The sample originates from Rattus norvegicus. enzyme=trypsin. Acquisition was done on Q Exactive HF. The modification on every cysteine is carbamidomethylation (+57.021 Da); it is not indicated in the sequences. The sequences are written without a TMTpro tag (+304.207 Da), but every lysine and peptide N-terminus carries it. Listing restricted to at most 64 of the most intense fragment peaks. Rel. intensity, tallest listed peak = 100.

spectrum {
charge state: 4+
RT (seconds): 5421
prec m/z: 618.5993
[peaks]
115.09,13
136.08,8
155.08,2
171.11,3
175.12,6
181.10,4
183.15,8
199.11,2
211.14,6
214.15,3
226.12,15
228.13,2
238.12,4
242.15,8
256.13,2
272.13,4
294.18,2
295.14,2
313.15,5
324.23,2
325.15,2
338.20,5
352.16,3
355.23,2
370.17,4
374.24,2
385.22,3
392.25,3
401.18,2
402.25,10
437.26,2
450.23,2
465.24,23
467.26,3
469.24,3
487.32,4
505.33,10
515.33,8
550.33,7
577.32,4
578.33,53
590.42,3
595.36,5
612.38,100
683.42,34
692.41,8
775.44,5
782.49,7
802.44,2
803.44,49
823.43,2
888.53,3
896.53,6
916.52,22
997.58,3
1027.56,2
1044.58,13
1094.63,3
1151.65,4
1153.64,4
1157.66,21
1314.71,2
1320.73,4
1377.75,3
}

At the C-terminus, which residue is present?
Arginine (R).

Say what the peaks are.
175.12  y1+
402.25  y3+
515.33  y4+
612.38  y5+
683.42  y6+
782.49  y7+
896.53  y8+
997.58  y9+
1094.63  y10+
1151.65  y11+
1314.71  y12+
465.24  b1+
578.33  b2+
803.44  b4+
916.52  b5+
1044.58  b6+
1157.66  b7+
1320.73  b8+
1377.75  b9+
272.13  y2-NH3+
385.22  y3-NH3+
595.36  y5-NH3+
1027.56  b6-NH3+
550.33  a2+
775.44  a4+
888.53  a5+
155.08  GP internal
171.11  VA internal
181.10  PT-H2O internal
183.15  LP-CO internal
199.11  PT internal
211.14  LP internal
214.15  QI-CO internal
226.12  PQ internal
228.13  IN internal
238.12  GPT-H2O internal
242.15  QI internal
256.13  GPT internal
295.14  PTN-H2O internal
313.15  PTN internal
324.23  PII internal
355.23  IQL internal
370.17  GPTN internal
467.26  PQIQ internal
136.08  Imm-Y

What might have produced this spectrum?
CLPQIQLYGPTNVAPIINR
Confidence: 0.99

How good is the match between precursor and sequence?
The theoretical m/z is 618.5995, which gives an error of -0.4 ppm.